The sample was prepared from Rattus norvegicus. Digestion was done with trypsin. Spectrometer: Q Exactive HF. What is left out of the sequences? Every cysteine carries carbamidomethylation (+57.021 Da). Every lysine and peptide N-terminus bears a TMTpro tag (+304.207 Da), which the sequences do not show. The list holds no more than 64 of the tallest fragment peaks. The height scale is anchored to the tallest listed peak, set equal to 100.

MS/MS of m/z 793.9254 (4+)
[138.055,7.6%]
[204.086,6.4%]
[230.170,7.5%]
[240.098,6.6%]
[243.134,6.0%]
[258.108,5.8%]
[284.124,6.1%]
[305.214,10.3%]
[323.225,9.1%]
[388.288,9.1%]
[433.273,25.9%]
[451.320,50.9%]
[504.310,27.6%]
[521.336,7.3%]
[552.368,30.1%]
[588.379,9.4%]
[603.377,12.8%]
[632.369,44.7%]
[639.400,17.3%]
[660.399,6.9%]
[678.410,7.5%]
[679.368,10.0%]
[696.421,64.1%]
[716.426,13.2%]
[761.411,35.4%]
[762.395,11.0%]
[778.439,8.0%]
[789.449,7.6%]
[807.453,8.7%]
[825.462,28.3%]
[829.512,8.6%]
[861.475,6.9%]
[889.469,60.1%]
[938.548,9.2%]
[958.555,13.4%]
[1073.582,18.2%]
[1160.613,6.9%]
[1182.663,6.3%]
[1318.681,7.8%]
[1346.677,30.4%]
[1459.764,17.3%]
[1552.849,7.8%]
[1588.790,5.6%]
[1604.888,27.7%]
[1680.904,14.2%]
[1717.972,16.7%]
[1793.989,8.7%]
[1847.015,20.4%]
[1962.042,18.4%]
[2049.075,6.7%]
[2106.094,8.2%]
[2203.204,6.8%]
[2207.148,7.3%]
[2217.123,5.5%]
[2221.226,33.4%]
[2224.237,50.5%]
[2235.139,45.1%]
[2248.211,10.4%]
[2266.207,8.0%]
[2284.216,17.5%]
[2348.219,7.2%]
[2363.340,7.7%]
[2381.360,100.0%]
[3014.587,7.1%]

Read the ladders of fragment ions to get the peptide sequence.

The precursor appears at m/z 793.9254 with charge 4+; its neutral mass is 3171.672 Da.

y ladder from the C-terminus, baseline water + proton = 19.018:
y1 451.320: +432.302 = K(+304.21)
y2 552.368: +101.048 = T
y3 639.400: +87.032 = S
y4 696.421: +57.021 = G
y5 825.462: +129.041 = E
y6 938.548: +113.086 = L/I
y ion 2284.216: +1345.668 = a stretch of undetermined residues
Whole peptide (MH+) minus the last y ion: 888.46 = a stretch of undetermined residues

The b series goes from the N-terminus, and its starting value is a proton (1.007):
b1 433.273: +432.266 = Q with the terminal +304.21
b2 504.310: +71.037 = A
b3 632.369: +128.059 = Q
b4 761.411: +129.042 = E
b5 889.469: +128.058 = Q
b ion 1604.888: +715.419 = a stretch of undetermined residues
b ion 1717.972: +113.084 = L/I
b ion 1847.015: +129.043 = E
b ion 1962.042: +115.027 = D
b ion 2049.075: +87.033 = S
b ion 2106.094: +57.019 = G
b ion 2235.139: +129.045 = E
b ion 2348.219: +113.080 = L/I

Partial sequence: QAQEQ[gap 715.419]LEDSGELEGSTK. Mass does not tell L from I, so L stands for either.

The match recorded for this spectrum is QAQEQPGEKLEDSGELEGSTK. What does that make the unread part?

Gap 715.419 -> PGEK[+304.2071] (715.419)
Whole peptide: calculated 3171.672 Da, measured 3171.672.

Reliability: 99%
Peak assignments: 240.098 internal QE-H2O | 243.134 internal LE | 258.108 internal QE | 284.124 internal PGE | 305.214 whole tag | 433.273 b1 | 451.320 y1 | 504.310 b2 | 552.368 y2 | 632.369 b3 | 639.400 y3 | 678.410 y4-H2O | 696.421 y4 | 716.426 internal PGEK | 761.411 b4 | 807.453 y5-H2O | 825.462 y5 | 829.512 internal PGEKL | 861.475 a5 | 889.469 b5 | 938.548 y6 | 958.555 internal PGEKLE | 1604.888 b9 | 1717.972 b10 | 1847.015 b11 | 1962.042 b12 | 2049.075 b13 | 2106.094 b14 | 2207.148 a15 | 2217.123 b15-H2O | 2235.139 b15 | 2266.207 y16-H2O | 2284.216 y16 | 2348.219 b16